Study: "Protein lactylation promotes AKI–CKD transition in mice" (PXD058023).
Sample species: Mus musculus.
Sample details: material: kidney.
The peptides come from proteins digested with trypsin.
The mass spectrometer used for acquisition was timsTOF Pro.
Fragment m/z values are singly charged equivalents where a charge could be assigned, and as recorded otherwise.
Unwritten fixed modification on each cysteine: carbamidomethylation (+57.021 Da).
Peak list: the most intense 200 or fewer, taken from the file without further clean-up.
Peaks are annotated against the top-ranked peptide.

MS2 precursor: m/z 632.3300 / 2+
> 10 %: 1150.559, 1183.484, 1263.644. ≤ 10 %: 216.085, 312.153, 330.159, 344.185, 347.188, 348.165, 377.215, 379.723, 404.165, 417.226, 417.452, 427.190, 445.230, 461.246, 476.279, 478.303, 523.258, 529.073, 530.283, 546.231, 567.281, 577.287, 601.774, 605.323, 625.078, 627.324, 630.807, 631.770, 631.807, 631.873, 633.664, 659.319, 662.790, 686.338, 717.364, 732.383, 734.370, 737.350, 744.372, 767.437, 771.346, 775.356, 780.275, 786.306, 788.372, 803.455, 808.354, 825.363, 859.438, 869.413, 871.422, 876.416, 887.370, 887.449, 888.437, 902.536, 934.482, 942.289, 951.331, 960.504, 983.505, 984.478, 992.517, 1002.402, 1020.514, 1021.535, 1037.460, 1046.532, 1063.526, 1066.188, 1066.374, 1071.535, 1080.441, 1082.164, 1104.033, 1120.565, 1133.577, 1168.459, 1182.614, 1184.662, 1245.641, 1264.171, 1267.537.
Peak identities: y3 at 377.215, y4 at 476.279, y5 at 605.323, y6 at 734.370, y7 at 934.482, y8 at 1063.526, y9 at 1150.559, b4 at 530.283, b5 at 659.319, b6 at 788.372, b7 at 887.449, y8-H2O^2 at 523.258, b3-H2O at 312.153, b6-NH3 at 771.346, b7-H2O at 869.413, b9-H2O at 1071.535, a7 at 859.438, precursor at 1263.644
Peptide call: ISEK[Lactyl]EEVTTR
Probability: 90%
Theoretical neutral mass: 1262.6354 Da
Share of listed intensity explained: 69%
Cleavages seen: 7 of 9
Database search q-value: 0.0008
Source protein: Lamin-B2 (Lmnb2, P21619)
Species: Mus musculus
Precursor neutral mass: 1262.645 Da